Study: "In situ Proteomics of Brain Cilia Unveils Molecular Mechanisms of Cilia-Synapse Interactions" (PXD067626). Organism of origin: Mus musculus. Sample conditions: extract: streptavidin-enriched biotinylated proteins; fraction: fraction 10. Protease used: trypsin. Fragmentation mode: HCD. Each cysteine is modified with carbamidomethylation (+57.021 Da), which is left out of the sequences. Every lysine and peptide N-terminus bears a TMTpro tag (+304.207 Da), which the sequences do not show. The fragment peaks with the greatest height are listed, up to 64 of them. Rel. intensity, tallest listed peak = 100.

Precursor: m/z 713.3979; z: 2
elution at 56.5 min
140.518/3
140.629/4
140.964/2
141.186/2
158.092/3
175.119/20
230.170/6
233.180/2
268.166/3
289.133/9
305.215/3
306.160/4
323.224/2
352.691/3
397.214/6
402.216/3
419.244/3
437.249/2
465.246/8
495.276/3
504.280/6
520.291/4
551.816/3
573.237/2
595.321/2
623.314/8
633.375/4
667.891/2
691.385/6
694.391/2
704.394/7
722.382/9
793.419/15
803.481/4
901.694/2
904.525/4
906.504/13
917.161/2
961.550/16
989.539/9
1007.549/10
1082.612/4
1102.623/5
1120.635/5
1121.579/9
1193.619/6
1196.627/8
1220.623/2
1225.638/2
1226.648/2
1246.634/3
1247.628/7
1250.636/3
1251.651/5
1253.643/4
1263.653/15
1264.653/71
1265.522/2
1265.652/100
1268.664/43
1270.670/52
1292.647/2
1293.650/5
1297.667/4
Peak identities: 175.12 y(1); 306.16 y(2); 419.24 y(3); 520.29 y(4); 633.38 y(5); 803.48 y(7); 904.53 y(8); 961.55 y(9); 465.25 b(1); 623.31 b(3); 722.38 b(4); 793.42 b(5); 906.50 b(6); 1007.55 b(7); 1120.64 b(8); 158.09 y(1)-17; 289.13 y(2)-17; 402.22 y(3)-17; 989.54 b(7)-18; 1102.62 b(8)-18; 437.25 a(1); 595.32 a(3); 694.39 a(4); 704.39 precursor-18^2; 305.22 intact tag
Rank 1: CGTVALTIMR 99%
Formula: C54[13C]7H109N15[15N]2O17S2
Theoretical neutral mass: 1424.7804 Da
Order not shown by the fragments: none